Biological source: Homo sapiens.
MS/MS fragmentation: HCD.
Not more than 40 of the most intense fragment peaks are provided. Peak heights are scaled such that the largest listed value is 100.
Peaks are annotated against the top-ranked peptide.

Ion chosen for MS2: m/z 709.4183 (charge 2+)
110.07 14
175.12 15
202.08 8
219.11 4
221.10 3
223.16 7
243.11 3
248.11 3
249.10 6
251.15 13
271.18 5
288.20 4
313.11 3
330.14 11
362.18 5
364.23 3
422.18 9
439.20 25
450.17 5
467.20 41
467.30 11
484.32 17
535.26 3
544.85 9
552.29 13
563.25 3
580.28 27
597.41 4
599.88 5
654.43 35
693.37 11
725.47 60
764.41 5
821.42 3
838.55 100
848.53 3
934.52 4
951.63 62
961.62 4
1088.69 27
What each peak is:
175.12: y1
288.20: y2
484.32: y4
597.41: y5
654.43: y6
725.47: y7
838.55: y8
951.63: y9
1088.69: y10
544.85: y10^2
202.08: b2
330.14: b3
467.20: b4
580.28: b5
693.37: b6
764.41: b7
821.42: b8
934.52: b9
271.18: y2-NH3
467.30: y4-NH3
313.11: b3-NH3
450.17: b4-NH3
563.25: b5-NH3
439.20: a4
552.29: a5
223.16: int. HL-CO
243.11: int. NQ
251.15: int. HL
364.23: int. HLL
110.07: Imm-H
Proposed sequence: SNQHLLAGLPVLR
Match confidence: 99%
Mods: none; Chemical formula: C63H108N20O17; Error: +1.3 ppm; Organism: Homo sapiens; Order not fixed by the main ion series: S1-N2, P10-V11